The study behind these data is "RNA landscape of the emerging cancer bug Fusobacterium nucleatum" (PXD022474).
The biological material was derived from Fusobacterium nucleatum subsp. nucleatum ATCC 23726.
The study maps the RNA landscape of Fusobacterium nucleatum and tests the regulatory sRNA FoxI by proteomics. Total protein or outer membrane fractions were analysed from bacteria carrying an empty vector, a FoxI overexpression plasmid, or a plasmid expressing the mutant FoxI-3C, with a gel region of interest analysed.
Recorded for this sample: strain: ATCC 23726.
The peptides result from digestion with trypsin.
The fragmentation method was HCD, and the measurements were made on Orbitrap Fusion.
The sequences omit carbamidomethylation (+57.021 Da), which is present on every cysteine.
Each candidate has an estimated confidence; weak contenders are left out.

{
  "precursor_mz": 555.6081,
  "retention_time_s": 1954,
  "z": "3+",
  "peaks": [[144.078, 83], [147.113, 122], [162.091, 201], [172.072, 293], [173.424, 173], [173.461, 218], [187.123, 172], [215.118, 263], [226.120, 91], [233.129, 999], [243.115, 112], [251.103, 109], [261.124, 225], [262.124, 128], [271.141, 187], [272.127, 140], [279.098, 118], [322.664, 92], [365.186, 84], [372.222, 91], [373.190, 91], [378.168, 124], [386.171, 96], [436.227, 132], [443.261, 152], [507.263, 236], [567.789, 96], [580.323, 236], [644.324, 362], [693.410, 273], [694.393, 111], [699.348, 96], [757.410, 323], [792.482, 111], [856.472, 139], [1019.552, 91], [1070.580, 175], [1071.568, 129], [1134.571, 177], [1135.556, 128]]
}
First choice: (ac)-AFNGVDYVIHAAAM(ox)K, likely
Peaks accounted for: internal NG-CO at 144.08 | y1 at 147.11 | internal NG at 172.07 | a2 at 233.13 | b2-H2O at 243.12 | internal DY-CO at 251.10 | b2 at 261.12 | internal NGV at 271.14 | internal GVD at 272.13 | internal DY at 279.10 | y6 2+ at 322.66 | y3 at 365.19 | internal VDY at 378.17 | internal NGVD at 386.17 | y4 at 436.23 | y5-CH4SO at 443.26 | y5 at 507.26 | y10 2+ at 567.79 | y6-CH4SO at 580.32 | y6 at 644.32 | y7-CH4SO at 693.41 | y7 at 757.41 | y8-CH4SO at 792.48 | y8 at 856.47 | y9 at 1019.55 | y10 at 1134.57